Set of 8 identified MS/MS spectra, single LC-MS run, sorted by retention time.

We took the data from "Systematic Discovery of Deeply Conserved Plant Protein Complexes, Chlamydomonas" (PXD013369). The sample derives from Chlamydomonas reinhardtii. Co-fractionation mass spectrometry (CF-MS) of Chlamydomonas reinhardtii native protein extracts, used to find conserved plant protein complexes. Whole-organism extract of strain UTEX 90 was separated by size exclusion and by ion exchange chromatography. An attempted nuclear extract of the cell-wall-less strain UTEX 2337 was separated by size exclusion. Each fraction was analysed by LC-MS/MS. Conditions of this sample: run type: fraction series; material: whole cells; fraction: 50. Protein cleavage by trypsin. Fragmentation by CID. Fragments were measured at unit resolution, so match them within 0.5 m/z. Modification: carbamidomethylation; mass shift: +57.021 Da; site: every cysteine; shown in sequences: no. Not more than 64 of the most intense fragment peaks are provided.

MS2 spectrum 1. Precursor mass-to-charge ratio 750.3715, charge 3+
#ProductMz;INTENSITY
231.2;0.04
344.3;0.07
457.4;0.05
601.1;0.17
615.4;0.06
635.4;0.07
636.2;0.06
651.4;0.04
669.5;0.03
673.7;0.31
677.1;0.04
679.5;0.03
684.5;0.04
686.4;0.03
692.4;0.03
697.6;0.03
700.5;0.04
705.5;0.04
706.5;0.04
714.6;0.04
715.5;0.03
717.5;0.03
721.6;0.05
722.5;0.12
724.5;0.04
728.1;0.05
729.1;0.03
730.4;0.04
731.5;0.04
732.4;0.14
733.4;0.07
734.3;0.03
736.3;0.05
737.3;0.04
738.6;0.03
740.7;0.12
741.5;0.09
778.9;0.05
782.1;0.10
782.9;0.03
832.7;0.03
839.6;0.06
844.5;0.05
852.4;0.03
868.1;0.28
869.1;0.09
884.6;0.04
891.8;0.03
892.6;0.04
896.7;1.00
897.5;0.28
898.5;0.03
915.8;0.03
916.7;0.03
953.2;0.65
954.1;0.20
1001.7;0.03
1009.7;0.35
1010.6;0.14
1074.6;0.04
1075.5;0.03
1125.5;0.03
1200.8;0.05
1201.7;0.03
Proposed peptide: VMIIGGDGYCGWATALHLSAR as its M+1 isotope (probable)
Chemical formula: C99H154N28O28S2
Explained intensity: 52%
Organism: Chlamydomonas reinhardtii
Fragment ions: 231.2 is b(2), 344.3 is b(3), 457.4 is b(4), 673.7 is y(19)(3+), 686.4 is b(7), 732.4 is b(14)-18(2+), 782.1 is y(14)(2+), 839.6 is y(15)(2+), 868.1 is y(16)(2+), 896.7 is y(17)(2+), 953.2 is y(18)(2+), 1009.7 is y(19)(2+), 1125.5 is y(10)

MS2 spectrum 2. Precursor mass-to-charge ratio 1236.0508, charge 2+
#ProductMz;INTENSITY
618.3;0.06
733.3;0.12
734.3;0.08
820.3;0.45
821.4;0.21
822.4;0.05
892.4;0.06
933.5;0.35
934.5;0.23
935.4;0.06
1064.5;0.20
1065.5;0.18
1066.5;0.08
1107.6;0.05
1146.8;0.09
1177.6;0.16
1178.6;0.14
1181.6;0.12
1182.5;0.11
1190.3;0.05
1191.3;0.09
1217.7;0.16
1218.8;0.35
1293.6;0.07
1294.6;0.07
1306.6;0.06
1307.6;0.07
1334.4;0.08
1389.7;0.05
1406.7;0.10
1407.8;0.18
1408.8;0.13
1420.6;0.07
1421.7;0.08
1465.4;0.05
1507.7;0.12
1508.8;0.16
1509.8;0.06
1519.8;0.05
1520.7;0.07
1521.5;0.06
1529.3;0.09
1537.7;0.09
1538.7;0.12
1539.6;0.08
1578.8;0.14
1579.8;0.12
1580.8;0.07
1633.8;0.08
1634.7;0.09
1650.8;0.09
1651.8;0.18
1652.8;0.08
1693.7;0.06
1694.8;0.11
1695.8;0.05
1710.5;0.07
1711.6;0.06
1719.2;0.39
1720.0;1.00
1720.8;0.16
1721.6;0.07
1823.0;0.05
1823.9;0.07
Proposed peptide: YLEELEDASNELMLSDDDNVR as its M+1 isotope (probable)
Chemical formula: C102H160N26O43S
Explained intensity: 42%
Organism: Chlamydomonas reinhardtii
Fragment ions: 618.3 is y(5), 733.3 is y(6), 820.3 is y(7), 821.4 is y(7) M+1, 892.4 is b(7), 933.5 is y(8), 934.5 is y(8) M+1, 1064.5 is y(9), 1177.6 is y(10), 1178.6 is y(10) M+1, 1293.6 is b(11), 1294.6 is b(11) M+1, 1306.6 is y(11), 1389.7 is b(12)-17, 1406.7 is b(12), 1420.6 is y(12), 1421.7 is y(12) M+1, 1507.7 is y(13), 1519.8 is b(13)-18, 1520.7 is b(13)-17, 1521.5 is b(13)-17 M+1, 1537.7 is b(13), 1578.8 is y(14), 1579.8 is y(14) M+1, 1633.8 is b(14)-17, 1634.7 is b(14)-17 M+1, 1650.8 is b(14), 1693.7 is y(15)

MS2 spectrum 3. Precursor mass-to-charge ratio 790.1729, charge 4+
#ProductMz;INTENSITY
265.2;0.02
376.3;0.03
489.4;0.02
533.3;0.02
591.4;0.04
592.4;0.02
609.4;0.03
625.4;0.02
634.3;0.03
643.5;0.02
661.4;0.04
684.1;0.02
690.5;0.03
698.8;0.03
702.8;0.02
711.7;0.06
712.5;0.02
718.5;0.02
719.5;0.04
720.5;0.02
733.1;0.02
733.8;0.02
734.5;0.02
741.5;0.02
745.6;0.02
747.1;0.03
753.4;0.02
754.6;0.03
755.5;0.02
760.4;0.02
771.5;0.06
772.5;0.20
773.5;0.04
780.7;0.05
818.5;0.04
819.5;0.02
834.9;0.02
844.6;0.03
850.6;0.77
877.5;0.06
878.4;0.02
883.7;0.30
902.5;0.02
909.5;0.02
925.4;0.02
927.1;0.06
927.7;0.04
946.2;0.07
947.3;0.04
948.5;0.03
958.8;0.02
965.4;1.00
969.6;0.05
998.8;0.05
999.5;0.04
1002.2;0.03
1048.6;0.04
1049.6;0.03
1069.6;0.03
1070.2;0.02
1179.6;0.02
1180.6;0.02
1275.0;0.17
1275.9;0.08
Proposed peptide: YTGGMVPDVFQIIVKEKGVFTNVTSPTTK as its M+1 isotope (probable)
Chemical formula: C144H230N34O43S
Explained intensity: 24%
Fragment ions: 609.4 is b(6), 634.3 is y(6), 690.5 is y(13)(2+), 850.6 is y(23)(3+), 1275.0 is y(23)(2+)

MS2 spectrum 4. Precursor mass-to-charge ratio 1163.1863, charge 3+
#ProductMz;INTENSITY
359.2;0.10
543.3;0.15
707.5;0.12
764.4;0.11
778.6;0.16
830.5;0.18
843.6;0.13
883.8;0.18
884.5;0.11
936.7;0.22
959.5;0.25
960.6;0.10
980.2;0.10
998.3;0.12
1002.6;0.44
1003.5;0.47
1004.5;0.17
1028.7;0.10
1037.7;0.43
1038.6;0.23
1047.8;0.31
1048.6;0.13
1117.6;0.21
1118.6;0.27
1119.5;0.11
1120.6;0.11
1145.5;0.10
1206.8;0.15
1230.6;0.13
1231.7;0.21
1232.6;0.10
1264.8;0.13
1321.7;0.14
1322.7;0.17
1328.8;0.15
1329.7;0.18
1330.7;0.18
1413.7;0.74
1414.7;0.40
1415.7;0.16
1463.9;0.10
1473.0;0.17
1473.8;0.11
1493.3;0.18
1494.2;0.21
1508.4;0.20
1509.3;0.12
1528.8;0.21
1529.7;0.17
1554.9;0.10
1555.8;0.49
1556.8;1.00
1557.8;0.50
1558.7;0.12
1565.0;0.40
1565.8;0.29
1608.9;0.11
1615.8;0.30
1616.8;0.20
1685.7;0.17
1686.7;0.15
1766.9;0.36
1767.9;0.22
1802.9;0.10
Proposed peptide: VCEIPHEGPFCDLMWSDPEDIETWAISPR as its M+1 isotope (probable)
Chemical formula: C154H224N38O49S3
Explained intensity: 42%
Organism: Chlamydomonas reinhardtii
Fragment ions: 359.2 is y(3), 543.3 is y(5), 707.5 is y(12)(2+), 830.5 is y(7), 843.6 is b(14)(2+), 936.7 is b(15)(2+), 959.5 is y(8), 960.6 is y(8) M+1, 980.2 is b(16)(2+), 1037.7 is b(17)(2+), 1264.8 is b(21)(2+), 1413.7 is y(12), 1414.7 is y(12) M+1, 1463.9 is b(24)-18(2+), 1473.0 is b(24)(2+), 1493.3 is y(25)(2+), 1508.4 is b(25)(2+), 1528.8 is y(13), 1529.7 is y(13) M+1, 1554.9 is b(13), 1555.8 is b(26)-18(2+), 1565.0 is b(26)(2+), 1615.8 is y(14), 1616.8 is y(14) M+1, 1685.7 is b(14), 1686.7 is b(14) M+1

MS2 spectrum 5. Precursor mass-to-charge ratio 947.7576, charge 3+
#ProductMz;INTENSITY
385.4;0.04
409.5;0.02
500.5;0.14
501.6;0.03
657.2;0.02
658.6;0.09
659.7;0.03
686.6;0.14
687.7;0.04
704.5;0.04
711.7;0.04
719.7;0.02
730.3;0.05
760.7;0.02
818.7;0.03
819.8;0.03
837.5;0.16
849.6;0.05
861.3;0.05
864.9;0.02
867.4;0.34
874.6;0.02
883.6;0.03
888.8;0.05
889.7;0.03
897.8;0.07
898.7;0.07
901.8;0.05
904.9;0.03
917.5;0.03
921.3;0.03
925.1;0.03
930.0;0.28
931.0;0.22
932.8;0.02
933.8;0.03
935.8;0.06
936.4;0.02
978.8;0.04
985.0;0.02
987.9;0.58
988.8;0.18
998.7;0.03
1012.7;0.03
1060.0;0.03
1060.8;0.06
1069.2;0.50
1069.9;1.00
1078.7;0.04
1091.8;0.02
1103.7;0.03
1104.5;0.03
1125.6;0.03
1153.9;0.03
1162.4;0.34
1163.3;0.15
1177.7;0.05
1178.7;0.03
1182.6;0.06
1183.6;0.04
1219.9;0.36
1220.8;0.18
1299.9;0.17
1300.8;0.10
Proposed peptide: ELCDWYDGETLFSVLDHMEPVER as its M+1 isotope (secure)
Chemical formula: C125H182N30O42S2
Explained intensity: 48%
Organism: Chlamydomonas reinhardtii
Fragment ions: 500.5 is y(4), 501.6 is y(4) M+1, 686.6 is b(5)-18, 687.7 is b(5)-18 M+1, 704.5 is b(5), 760.7 is y(6), 867.4 is b(6), 897.8 is y(7), 901.8 is y(15)(2+), 930.0 is y(16)(2+), 987.9 is y(17)(2+), 1012.7 is y(8), 1069.2 is y(18)(2+), 1125.6 is y(9), 1162.4 is y(19)(2+), 1219.9 is y(20)(2+) or b(20)(2+), 1299.9 is y(21)(2+)

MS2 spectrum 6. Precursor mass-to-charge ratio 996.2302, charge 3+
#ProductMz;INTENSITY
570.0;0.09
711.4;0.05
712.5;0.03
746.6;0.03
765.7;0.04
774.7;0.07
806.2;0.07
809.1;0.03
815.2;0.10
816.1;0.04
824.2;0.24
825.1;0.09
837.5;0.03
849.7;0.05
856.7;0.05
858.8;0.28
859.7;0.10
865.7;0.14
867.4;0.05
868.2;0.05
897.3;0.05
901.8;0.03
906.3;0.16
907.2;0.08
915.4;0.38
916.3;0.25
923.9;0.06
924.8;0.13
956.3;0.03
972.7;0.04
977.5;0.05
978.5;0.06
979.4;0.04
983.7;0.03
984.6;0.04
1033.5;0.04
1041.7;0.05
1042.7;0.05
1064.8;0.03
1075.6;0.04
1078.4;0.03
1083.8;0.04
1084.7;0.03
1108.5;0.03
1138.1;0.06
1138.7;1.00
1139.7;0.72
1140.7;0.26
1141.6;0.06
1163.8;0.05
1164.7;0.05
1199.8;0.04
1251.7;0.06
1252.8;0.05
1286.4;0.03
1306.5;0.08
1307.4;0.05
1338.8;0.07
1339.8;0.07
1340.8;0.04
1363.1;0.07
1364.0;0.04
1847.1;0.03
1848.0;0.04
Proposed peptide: RLDLTTTYVNSLLGVSLPGPDIATLLNK as its M+2 isotope (probable)
Chemical formula: C134H226N34O42
Explained intensity: 56%
Organism: Chlamydomonas reinhardtii
Fragment ions: 570.0 is y(11)(2+), 774.7 is b(14)(2+), 815.2 is b(15)-18(2+), 824.2 is b(15)(2+), 858.8 is b(16)-18(2+), 915.4 is b(17)-18(2+), 972.7 is b(18)(2+), 984.6 is y(9), 1041.7 is y(10), 1138.7 is y(11), 1139.7 is y(11) M+1, 1163.8 is b(22)(2+), 1251.7 is y(12), 1252.8 is y(12) M+1, 1306.5 is b(25)(2+), 1338.8 is y(13), 1339.8 is y(13) M+1, 1363.1 is b(26)(2+), 1847.1 is b(17), 1848.0 is b(17) M+1

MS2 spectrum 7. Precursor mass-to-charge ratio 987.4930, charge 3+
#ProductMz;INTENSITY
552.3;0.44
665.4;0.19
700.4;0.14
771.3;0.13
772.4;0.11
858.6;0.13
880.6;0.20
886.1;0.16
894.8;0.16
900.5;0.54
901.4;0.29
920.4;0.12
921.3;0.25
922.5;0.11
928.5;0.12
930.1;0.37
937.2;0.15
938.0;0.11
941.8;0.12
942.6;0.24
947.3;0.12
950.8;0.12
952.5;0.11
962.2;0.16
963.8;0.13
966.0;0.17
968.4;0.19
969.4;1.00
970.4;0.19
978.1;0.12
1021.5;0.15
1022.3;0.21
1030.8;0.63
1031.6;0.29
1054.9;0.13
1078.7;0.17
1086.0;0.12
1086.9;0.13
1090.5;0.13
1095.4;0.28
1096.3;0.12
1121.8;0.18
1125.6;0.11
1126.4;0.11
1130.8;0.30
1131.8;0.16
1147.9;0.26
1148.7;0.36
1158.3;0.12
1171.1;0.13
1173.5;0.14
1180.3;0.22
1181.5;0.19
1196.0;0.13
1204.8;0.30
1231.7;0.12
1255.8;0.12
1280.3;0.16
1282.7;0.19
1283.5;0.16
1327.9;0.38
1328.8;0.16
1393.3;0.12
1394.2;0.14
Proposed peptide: AIMGDIVAEPFSGEIFTCDQLLTYLR as its M+1 isotope (probable)
Chemical formula: C133H207N31O41S2
Explained intensity: 35%
Organism: Chlamydomonas reinhardtii
Fragment ions: 552.3 is y(4), 665.4 is y(5), 700.4 is b(7) or b(14)-18(2+), 771.3 is b(8), 900.5 is b(9), 901.4 is b(9) M+1, 1021.5 is y(8), 1030.8 is y(17)(2+), 1095.4 is y(18)(2+), 1130.8 is y(19)(2+), 1180.3 is y(20)(2+), 1204.8 is b(22)(2+), 1231.7 is b(12), 1282.7 is y(10), 1283.5 is y(10) M+1, 1327.9 is b(24)-18(2+), 1393.3 is b(25)(2+)

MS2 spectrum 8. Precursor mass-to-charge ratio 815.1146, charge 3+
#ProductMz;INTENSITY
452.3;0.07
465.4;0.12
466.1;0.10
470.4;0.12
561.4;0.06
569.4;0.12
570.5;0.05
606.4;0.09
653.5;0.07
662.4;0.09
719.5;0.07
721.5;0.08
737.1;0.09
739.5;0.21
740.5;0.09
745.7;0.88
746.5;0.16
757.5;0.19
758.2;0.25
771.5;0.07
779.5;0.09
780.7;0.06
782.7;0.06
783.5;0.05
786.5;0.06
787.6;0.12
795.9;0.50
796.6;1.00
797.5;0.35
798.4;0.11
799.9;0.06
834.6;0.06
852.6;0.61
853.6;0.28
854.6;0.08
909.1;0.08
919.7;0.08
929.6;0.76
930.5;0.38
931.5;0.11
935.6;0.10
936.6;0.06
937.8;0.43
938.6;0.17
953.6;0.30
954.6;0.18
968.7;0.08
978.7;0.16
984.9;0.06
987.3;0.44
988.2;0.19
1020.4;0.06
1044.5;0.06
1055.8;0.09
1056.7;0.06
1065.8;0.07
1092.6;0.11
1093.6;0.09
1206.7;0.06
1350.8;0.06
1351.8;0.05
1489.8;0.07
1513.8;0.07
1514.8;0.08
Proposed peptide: EALGVVGLITPWNYPLLMAAWK as its M+1 isotope (secure)
Chemical formula: C118H180N26O28S
Explained intensity: 62%
Organism: Chlamydomonas reinhardtii
Fragment ions: 452.3 is b(5)-18, 465.4 is y(8)(2+), 470.4 is b(5), 569.4 is b(6), 570.5 is b(6) M+1, 606.4 is y(5), 719.5 is y(6), 721.5 is b(8)-18, 739.5 is b(8), 740.5 is b(8) M+1, 745.7 is y(12)(2+), 757.5 is b(14)(2+), 795.9 is y(13)(2+), 834.6 is b(9)-18, 852.6 is b(9) or y(14)(2+), 909.1 is y(15)(2+), 929.6 is y(8), 930.5 is y(8) M+1, 935.6 is b(10)-18, 936.6 is b(10)-18 M+1, 937.8 is y(16)(2+), 953.6 is b(10), 954.6 is b(10) M+1, 984.9 is b(18)(2+), 987.3 is y(17)(2+), 1020.4 is b(19)(2+), 1055.8 is b(20)(2+), 1092.6 is y(9), 1093.6 is y(9) M+1, 1206.7 is y(10), 1350.8 is b(13), 1351.8 is b(13) M+1, 1489.8 is y(12), 1513.8 is b(14), 1514.8 is b(14) M+1